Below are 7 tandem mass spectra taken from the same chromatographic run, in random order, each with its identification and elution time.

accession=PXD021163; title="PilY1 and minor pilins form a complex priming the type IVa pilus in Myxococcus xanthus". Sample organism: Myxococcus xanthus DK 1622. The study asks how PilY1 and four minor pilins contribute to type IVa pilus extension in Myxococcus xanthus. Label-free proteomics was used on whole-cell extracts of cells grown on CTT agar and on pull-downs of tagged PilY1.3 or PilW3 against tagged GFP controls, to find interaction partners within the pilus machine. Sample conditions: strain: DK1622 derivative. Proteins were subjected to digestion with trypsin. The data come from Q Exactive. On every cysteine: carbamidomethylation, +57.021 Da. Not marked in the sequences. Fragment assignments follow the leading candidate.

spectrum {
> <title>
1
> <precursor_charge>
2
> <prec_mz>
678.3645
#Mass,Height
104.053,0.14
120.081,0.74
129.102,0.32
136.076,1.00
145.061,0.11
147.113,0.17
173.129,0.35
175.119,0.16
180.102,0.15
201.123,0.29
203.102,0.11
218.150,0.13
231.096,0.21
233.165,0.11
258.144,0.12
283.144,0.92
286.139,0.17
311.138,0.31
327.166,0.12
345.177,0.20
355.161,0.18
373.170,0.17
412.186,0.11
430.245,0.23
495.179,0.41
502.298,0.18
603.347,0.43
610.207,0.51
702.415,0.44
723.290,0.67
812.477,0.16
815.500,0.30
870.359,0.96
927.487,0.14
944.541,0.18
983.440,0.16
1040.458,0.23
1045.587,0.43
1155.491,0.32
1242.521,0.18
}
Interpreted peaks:
m/z 136.076: immonium Y
m/z 283.144: a2
m/z 120.081: immonium F
m/z 702.415: y7
m/z 1045.587: y10
m/z 603.347: y6
m/z 129.102: y1-H2O
m/z 311.138: b2
m/z 815.500: y8
m/z 201.123: y2-NH3
m/z 231.096: TE internal
m/z 502.298: y5
m/z 944.541: y9
m/z 147.113: y1
m/z 218.150: y2
m/z 258.144: VTG internal
m/z 412.186: b3
m/z 203.102: TE-CO internal
Peptide call: YFTELVTGQVAK (confidence 0.99)
Probably co-isolated: LSDGLFLDCCR, charge 2, m/z 678.31; its peaks: y1 175.119, b4 373.170, y3 495.179, y4 610.207, y5 723.290, y6 870.359, y7 983.440, y8 1040.458, y9 1155.491, y10 1242.521
RT (min): 58.1

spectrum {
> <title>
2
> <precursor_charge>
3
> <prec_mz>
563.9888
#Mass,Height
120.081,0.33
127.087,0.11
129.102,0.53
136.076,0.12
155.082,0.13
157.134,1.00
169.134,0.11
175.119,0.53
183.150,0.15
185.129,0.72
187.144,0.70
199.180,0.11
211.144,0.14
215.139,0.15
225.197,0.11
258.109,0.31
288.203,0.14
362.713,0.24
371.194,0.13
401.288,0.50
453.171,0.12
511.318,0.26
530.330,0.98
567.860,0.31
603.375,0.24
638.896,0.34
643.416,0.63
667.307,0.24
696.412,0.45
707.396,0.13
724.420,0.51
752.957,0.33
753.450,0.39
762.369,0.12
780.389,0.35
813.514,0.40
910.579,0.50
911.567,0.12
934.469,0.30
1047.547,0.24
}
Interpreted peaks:
m/z 530.330: y4
m/z 187.144: a2
m/z 643.416: y5
m/z 175.119: y1
m/z 401.288: y3
m/z 910.579: y8
m/z 813.514: y7
m/z 780.389: b7
m/z 934.469: b9
m/z 667.307: b6
m/z 1047.547: b10
m/z 183.150: LP-CO internal
m/z 215.139: b2
m/z 211.144: LP internal
m/z 288.203: y2
m/z 155.082: PG internal
m/z 453.171: EEHG internal
m/z 127.087: PG-CO internal
Peptide call: TLEEHGLPGLLELLR (confidence 0.99)
RT (min): 101.0

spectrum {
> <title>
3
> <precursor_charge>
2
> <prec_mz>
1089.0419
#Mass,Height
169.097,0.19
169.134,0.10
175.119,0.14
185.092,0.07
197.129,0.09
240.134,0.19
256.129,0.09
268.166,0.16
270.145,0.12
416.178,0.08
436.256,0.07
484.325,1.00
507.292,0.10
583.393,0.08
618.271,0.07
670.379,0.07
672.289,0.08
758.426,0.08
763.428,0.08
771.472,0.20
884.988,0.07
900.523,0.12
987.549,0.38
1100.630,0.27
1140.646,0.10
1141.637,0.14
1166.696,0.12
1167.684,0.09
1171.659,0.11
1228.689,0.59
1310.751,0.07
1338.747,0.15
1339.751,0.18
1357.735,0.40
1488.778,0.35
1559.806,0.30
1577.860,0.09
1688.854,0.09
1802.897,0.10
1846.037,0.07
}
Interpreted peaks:
m/z 484.325: y4
m/z 1228.689: y12
m/z 1357.735: y13
m/z 987.549: y9
m/z 1488.778: y14
m/z 1559.806: y15
m/z 1100.630: y10
m/z 771.472: y7
m/z 175.119: y1
m/z 900.523: y8
m/z 1171.659: y11
m/z 1802.897: y17
m/z 169.134: VP-CO internal
m/z 1688.854: y16
m/z 256.129: b3-H2O
m/z 197.129: VP internal
m/z 672.289: b7-NH3
m/z 416.178: ATNE internal
m/z 583.393: y5
m/z 618.271: b6
m/z 185.092: b2-H2O
Peptide call: TTATNEAMEGALSESTVPVLR (confidence 0.99)
RT (min): 72.2

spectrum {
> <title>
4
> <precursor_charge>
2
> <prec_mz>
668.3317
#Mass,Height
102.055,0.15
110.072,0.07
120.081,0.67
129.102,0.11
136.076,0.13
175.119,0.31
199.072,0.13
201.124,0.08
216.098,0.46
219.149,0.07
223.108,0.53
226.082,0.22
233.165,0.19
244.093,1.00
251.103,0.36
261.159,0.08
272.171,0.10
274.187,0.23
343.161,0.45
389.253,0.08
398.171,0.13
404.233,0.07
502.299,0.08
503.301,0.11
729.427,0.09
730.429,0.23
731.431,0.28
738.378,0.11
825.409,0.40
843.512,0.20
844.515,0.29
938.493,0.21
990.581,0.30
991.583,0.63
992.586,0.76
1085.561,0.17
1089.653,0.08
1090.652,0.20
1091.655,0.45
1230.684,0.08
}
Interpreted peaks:
m/z 120.081: immonium F
m/z 223.108: a2
m/z 825.409: y7
m/z 251.103: b2
m/z 175.119: y1
m/z 938.493: y8
m/z 1085.561: y9
m/z 136.076: immonium Y
m/z 398.171: b3
m/z 738.378: y6
m/z 389.253: y3
Peptide call: SYFLSSFDTLR (confidence 0.99)
RT (min): 80.2

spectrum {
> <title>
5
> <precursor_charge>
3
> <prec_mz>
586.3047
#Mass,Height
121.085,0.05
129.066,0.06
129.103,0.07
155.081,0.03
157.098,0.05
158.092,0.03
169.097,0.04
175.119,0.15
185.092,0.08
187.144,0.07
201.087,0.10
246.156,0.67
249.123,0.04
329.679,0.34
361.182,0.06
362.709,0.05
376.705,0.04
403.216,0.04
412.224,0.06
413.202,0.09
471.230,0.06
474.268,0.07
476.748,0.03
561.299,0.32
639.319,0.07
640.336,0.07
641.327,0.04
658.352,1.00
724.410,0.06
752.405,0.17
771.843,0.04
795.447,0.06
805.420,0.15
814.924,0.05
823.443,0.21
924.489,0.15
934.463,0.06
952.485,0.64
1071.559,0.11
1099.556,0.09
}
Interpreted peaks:
m/z 658.352: y6
m/z 246.156: y2
m/z 952.485: b10
m/z 329.679: y6++
m/z 561.299: y5
m/z 823.443: b9
m/z 752.405: b8
m/z 175.119: y1
m/z 924.489: a10
m/z 805.420: y7
m/z 1071.559: a11
m/z 201.087: AE internal
m/z 1099.556: b11
m/z 413.202: PSLD internal
m/z 185.092: PS internal
m/z 639.319: b7
m/z 474.268: y4
m/z 640.336: y6-H2O
m/z 934.463: y8
m/z 795.447: a9
m/z 129.066: b2
m/z 471.230: b5
m/z 412.224: b9++
m/z 724.410: a8
m/z 361.182: y3
m/z 814.924: y15++
m/z 157.098: PS-CO internal
m/z 641.327: y6-NH3
m/z 403.216: y7++
m/z 169.097: PA internal
m/z 376.705: b8++
m/z 158.092: y1-NH3
m/z 476.748: b10++
Peptide call: GAADRPALAEFPSLDAR (confidence 0.99)
RT (min): 60.7

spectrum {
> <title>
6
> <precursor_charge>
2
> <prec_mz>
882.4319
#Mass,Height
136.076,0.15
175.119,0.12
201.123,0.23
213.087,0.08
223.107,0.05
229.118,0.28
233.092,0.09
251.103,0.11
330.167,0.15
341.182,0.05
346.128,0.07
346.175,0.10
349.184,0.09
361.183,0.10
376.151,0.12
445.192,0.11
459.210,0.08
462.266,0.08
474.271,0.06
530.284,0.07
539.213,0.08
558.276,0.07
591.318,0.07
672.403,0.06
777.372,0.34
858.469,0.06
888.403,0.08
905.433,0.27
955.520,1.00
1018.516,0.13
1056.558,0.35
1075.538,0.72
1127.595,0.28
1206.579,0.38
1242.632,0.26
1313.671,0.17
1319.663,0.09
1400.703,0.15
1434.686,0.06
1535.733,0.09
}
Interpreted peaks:
m/z 1075.538: y10
m/z 1206.579: y11
m/z 777.372: y7
m/z 229.118: b2
m/z 905.433: y8
m/z 201.123: a2
m/z 330.167: b3
m/z 1018.516: y9
m/z 175.119: y1
m/z 445.192: b4
m/z 349.184: y3
m/z 1535.733: y14
m/z 1319.663: y12
m/z 459.210: ETDL internal
m/z 462.266: y4
m/z 888.403: y8-NH3
m/z 558.276: b5
m/z 530.284: a5
m/z 1434.686: y13
Peptide call: VETDLMGLQGEELSSR (confidence 0.99)
Probably co-isolated: YSLSADATPGEVVIGER, charge 2, m/z 882.45; its peaks: b2 251.103, y3 361.183, y6 672.403, y8 858.469, y9 955.520, y12 1242.632, y13 1313.671, y14 1400.703
RT (min): 60.6

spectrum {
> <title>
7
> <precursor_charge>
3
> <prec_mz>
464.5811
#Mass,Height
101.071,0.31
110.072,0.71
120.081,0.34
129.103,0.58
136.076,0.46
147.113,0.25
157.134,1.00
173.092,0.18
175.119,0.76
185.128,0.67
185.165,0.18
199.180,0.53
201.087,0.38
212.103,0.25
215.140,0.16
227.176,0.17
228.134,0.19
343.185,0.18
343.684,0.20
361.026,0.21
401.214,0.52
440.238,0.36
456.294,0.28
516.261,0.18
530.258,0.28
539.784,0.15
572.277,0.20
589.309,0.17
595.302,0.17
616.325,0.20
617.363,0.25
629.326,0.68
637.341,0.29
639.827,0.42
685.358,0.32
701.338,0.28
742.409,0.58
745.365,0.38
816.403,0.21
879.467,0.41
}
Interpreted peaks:
m/z 157.134: a2
m/z 175.119: y1
m/z 110.072: immonium H
m/z 629.326: y5
m/z 185.128: b2
m/z 742.409: y6
m/z 401.214: y3
m/z 639.827: y11++
m/z 879.467: y7
m/z 201.087: AE internal
m/z 440.238: y7++
m/z 101.071: immonium Q
m/z 530.258: y4
m/z 173.092: AE-CO internal
m/z 595.302: y10-H2O++
m/z 539.784: y9++
Peptide call: IAEAQHLVEPER (confidence 0.99)
Probably co-isolated: LAECPALR, charge 2, m/z 465.25; its peaks: y4 456.294, y5 616.325, y6 745.365, y7 816.403
RT (min): 26.1